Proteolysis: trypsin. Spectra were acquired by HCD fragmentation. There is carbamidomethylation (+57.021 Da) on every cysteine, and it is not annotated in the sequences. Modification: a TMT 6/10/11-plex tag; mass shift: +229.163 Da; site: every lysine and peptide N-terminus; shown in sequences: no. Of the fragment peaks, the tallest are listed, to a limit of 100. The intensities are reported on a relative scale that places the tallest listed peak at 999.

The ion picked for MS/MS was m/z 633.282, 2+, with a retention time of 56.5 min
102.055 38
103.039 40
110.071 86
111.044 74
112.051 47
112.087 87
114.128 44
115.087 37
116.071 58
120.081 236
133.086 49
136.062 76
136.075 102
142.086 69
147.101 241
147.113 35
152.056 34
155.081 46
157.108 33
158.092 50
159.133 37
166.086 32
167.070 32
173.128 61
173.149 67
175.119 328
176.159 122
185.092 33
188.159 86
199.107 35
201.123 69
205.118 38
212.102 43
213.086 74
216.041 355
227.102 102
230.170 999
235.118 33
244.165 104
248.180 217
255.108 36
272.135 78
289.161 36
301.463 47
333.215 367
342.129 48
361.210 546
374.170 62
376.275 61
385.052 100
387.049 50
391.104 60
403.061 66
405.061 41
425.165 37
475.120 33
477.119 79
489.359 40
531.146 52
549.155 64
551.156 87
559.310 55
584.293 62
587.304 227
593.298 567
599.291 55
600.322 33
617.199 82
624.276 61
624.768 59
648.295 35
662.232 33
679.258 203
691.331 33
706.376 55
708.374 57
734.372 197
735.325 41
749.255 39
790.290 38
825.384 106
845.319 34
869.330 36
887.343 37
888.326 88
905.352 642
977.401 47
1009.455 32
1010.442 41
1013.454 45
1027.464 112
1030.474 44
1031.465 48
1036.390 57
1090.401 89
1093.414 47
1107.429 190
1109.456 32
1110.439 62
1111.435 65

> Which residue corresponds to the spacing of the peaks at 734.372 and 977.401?
Gap 243.029: tyrosine (Y) with phosphorylation, residue mass 243.030.

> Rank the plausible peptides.
MPEFY[+79.9663]NR (confidence 0.99)

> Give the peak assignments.
ion	m/z
y1	175.119
y2	289.161
y4	679.258
y6	905.352
b1	361.210
b3	587.304
b4	734.372
b5	977.401
y1-H2O	157.108
y1-NH3	158.092
y2-NH3	272.135
y4-NH3	662.232
y5-H2O	790.290
y6-H2O	887.343
y6-NH3	888.326
a1	333.215
a3	559.310
a4	706.376
parent-H3PO4 2+	584.293
parent-H2O 2+	624.276
parent-NH3 2+	624.768
int PEF	374.170
int PEFY[+79.9663]	617.199
imm. E	102.055
imm. R-NH3	112.087
imm. F	120.081
imm. Y	136.075
imm. Y(ph)	216.041
whole tag	230.170